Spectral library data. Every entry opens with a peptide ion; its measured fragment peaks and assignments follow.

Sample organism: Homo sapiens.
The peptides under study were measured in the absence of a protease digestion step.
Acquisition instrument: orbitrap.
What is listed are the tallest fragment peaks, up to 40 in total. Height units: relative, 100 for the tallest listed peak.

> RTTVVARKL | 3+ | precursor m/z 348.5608
84.082 = 53% = immonium K-NH3
86.097 = 100% = immonium L/I
88.076 = 21%
89.060 = 17%
100.113 = 23%
120.081 = 16%
129.103 = 65%
130.781 = 13%
132.102 = 17% = y1
136.062 = 75%
136.076 = 12%
159.092 = 13%
216.009 = 32%
219.136 = 19%
257.983 = 16%
265.165 = 15%
275.994 = 15%
303.038 = 18%
359.204 = 37% = b3
430.284 = 13%
456.788 = 15% = b8++
458.273 = 41% = b4
487.336 = 50% = y4
585.292 = 12%
586.406 = 42% = y5
669.321 = 13%
697.075 = 15%
770.373 = 17%
886.520 = 19%
894.540 = 13%
913.551 = 36%
930.587 = 42%
944.437 = 14%
944.601 = 19%
956.450 = 34%
1008.607 = 16%
1025.634 = 61%
1042.476 = 18%
1042.648 = 75%
1043.670 = 24% = precursor
Chance of being right: 99%